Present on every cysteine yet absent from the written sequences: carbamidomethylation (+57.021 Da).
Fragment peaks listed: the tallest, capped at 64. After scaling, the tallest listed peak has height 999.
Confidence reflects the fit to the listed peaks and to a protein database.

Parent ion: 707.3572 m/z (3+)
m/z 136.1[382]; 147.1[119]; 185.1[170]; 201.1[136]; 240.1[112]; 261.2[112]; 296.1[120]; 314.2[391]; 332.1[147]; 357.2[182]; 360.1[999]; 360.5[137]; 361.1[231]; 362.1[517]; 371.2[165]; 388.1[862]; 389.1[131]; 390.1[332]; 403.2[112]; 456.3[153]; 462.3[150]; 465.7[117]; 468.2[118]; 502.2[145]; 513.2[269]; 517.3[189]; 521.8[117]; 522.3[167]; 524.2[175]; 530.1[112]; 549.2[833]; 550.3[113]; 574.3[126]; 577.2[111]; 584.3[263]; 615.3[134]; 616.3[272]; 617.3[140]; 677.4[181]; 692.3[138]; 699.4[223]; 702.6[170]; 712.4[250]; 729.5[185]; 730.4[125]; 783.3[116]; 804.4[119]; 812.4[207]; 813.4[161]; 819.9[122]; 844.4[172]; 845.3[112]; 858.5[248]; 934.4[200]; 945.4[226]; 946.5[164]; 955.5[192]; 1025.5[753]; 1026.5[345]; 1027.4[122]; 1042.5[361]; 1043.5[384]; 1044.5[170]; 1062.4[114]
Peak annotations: Y immonium = 136.1, y1+ = 147.1, b2+ = 185.1, y3-NH3+ = 314.2, y4-NH3+ = 371.2, y4+ = 388.1, y4+ 13C = 389.1, y5+ = 517.3, y10++ = 521.8, b6+ = 615.3, y6+ = 616.3, y6+ 13C = 617.3, y7+ or b8+ = 729.5, b9+ = 844.4, b9+ 13C = 845.3, y8+ = 858.5, y9+ = 945.4, y9+ 13C = 946.5, y10+ = 1042.5
Putative IDs:
#1 IAIDAMGGDYAPSEIVEGAIK (0.99)
Molecular formula: C93H150N22O32S
Theoretical neutral mass: 2119.0507 Da
Backbone bonds with an ion: 10 of 20
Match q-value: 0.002
Source protein: Phosphate acyltransferase (plsX, Q114K1)
Position in protein: 8-28
Organism: Trichodesmium erythraeum
Measured neutral mass: 2119.050 Da

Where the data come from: Organism of origin: Trichodesmium erythraeum IMS101. The peptides come from proteins digested with trypsin. These spectra were measured on Orbitrap Fusion. Expect fragment mass errors of up to 0.5 m/z.